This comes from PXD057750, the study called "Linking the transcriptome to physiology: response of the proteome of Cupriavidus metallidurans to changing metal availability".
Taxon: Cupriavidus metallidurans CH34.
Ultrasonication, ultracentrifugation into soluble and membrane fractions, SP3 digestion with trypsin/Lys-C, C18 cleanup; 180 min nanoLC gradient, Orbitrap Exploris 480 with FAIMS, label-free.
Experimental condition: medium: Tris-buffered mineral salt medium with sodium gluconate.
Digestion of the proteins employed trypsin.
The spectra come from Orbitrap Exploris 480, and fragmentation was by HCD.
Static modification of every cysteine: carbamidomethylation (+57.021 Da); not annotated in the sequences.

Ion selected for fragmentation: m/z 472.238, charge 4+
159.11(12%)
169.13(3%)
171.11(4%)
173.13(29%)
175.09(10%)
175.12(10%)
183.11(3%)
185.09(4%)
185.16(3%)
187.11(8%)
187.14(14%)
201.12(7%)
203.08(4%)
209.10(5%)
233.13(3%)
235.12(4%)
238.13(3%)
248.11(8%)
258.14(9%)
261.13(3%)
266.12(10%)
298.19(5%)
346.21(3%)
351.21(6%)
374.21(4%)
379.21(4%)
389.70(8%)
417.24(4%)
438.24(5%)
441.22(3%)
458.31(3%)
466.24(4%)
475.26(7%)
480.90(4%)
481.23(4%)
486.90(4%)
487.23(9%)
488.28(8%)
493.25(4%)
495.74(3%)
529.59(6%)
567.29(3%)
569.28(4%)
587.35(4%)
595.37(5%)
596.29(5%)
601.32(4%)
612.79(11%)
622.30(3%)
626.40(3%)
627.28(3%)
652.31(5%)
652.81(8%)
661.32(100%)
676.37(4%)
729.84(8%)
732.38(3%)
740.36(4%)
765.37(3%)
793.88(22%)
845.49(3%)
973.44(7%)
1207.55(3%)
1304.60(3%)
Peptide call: VSIGAHPSFPDRENFGR (very strong)
Mods: none | Molecular formula: C83H124N26O25 | Backbone bonds with an ion: 14 of 16 | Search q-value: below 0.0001 | From protein: 5-oxoprolinase subunit A (pxpA, Q1LSC6) | Precursor neutral mass: 1884.923 Da
Interpreted peaks: a2 = 159.11, int IG = 171.11, int SI-CO = 173.13, y1 = 175.12, int SI-H2O = 183.11, int PS = 185.09, b2 = 187.11, int SI = 201.12, int AH = 209.10, int HP = 235.12, int SIG = 258.14, int GAH = 266.12, y3 = 379.21, y6^2+ = 389.70, y11^3+ = 441.22, y12^3+ = 486.90, y8-NH3^2+ = 487.23, y4 = 493.25, y8^2+ = 495.74, y14^3+ = 529.59, y15^3+ = 567.29, y9^2+ = 569.28, y16^3+ = 596.29, y10^2+ = 612.79, y5 = 622.30, y11-H2O^2+ = 652.31, y11-NH3^2+ = 652.81, y11^2+ = 661.32, y12^2+ = 729.84, y13^2+ = 765.37, y14^2+ = 793.88, y8-NH3 = 973.44, y10-NH3 = 1207.55, y11-NH3 = 1304.60